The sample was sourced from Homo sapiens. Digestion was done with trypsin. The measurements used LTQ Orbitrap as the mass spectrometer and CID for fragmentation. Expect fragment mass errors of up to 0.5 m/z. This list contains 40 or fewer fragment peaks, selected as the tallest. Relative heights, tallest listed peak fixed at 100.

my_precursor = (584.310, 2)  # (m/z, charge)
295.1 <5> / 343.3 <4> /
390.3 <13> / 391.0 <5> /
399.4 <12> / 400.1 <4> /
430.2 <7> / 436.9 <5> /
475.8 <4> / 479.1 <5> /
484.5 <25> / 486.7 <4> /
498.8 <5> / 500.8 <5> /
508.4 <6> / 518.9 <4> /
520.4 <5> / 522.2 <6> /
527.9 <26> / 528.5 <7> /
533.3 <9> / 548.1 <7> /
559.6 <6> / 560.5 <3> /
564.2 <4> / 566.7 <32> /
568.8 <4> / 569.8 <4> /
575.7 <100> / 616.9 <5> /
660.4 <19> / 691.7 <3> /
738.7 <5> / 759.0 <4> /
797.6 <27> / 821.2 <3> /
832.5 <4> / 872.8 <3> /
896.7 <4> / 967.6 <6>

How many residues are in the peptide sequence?
A total of 11 residues.

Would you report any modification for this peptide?
No.

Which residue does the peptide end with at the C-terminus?
Arginine (R)

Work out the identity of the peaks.
* 430.2 = y4
* 660.4 = y6
* 797.6 = y7
* 399.4 = y7^2+
* 967.6 = y9
* 484.5 = y9^2+
* 527.9 = y10^2+
* 508.4 = b5
* 896.7 = b9
* 390.3 = y7-18^2+
* 575.7 = parent-18^2+

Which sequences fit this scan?
#1 ISGLHTESAPR: 0.99

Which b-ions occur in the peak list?
b5 and b9.

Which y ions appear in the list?
y4, y6, y7, y9 and y10.

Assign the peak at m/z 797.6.
m/z 797.6, ion y7, the last 7 residues (HTESAPR), charge 1+.